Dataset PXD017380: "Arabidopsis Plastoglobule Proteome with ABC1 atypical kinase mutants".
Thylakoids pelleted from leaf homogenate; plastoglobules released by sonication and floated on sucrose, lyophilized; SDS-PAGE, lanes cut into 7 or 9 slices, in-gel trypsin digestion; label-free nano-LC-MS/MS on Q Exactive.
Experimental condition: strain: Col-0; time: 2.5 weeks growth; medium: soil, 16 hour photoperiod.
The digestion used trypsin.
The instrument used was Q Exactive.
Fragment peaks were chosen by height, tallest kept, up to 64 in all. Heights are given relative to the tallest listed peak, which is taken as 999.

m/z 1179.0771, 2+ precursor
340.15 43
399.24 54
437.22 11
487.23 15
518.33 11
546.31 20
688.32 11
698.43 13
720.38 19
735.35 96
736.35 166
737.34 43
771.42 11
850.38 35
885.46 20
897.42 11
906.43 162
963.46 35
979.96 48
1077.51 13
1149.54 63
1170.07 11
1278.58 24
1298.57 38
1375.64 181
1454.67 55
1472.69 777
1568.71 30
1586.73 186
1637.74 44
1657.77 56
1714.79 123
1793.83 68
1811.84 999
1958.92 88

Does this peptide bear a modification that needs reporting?
None.

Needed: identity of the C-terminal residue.
R (arginine).

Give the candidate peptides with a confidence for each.
LVWFPGANPPEWLDGSMIGDR
Reliability: confident, 99%

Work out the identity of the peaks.
b3 (399.24); b4 (546.31); y12 2+ (688.32); y7 (735.35); b7 (771.42); y8 (850.38); b8 (885.46); y17-H2O 2+ (897.42); y17 2+ (906.43); y9 (963.46); y18 2+ (979.96); y10 (1149.54); precursor-H2O 2+ (1170.07); y11 (1278.58); y12 (1375.64); y13-H2O (1454.67); y13 (1472.69); y14-H2O (1568.71); y14 (1586.73); y15 (1657.77); y16 (1714.79); y17-H2O (1793.83); y17 (1811.84); y18 (1958.92)

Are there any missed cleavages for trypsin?
Zero missed sites.

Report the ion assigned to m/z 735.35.
m/z 735.35 is y7: the last 7 residues (GSMIGDR), charge 1+.

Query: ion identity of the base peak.
The ion at m/z 1811.84 is y17, corresponding to the last 17 residues (PGANPPEWLDGSMIGDR), charge 1+.